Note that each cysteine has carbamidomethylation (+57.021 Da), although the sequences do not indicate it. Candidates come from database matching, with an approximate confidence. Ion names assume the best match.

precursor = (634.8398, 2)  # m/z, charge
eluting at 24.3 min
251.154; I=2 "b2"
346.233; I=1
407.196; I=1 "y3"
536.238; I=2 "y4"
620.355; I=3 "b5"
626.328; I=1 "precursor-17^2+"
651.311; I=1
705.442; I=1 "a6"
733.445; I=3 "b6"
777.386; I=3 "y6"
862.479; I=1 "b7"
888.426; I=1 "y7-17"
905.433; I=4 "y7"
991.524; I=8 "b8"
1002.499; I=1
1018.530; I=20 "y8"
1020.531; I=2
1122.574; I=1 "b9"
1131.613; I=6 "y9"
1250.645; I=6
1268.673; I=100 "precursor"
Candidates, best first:
  HILQQLEEMK (prob. 99%)
Mods: none
Molecular formula: C55H93N15O17S
Theoretical neutral mass: 1267.6595 Da
Share of listed intensity explained: 93%
Protein match: 40S ribosomal protein S19-1 (AM587_10011173, A0A0W8BY81)
Protein positions: 111-120
Protein's organism: Phytophthora nicotianae
Precursor neutral mass: 1267.665 Da

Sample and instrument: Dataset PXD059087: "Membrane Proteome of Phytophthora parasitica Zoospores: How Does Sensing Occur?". The sample analysed here came from Phytophthora nicotianae. Sample details: material: zoospore flagella membrane fraction; time: zoospore stage; medium: V8 liquid medium, then 2% water agar for 7 days, zoospores released in water; extract: membrane-enriched (Mem-PER), SDS-PAGE gel band in-gel tryptic digest. For digestion, trypsin was used. What were the spectra measured on? timsTOF Pro.